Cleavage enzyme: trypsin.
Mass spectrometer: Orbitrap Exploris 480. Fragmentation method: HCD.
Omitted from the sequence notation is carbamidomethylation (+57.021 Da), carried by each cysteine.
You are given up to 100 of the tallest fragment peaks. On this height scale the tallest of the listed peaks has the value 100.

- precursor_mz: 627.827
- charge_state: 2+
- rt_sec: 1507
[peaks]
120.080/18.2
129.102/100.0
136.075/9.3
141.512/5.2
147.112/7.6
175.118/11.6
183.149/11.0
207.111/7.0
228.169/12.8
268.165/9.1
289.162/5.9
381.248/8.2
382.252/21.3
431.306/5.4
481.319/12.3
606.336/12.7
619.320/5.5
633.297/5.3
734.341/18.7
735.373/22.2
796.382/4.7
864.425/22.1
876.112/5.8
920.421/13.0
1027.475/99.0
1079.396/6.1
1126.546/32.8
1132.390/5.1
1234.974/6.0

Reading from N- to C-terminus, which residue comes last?
R = arginine.

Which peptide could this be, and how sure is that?
KVYEEFVNAR [99%]

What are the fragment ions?
175.118	y_1
606.336	y_5
735.373	y_6
864.425	y_7
1027.475	y_8
1126.546	y_9
228.169	b_2
796.382	b_6
120.080	imm F
136.075	imm Y

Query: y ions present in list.
y1, y5, y6, y7, y8 and y9.

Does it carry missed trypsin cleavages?
Count: 1. Location: after K1.

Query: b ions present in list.
b2 and b6.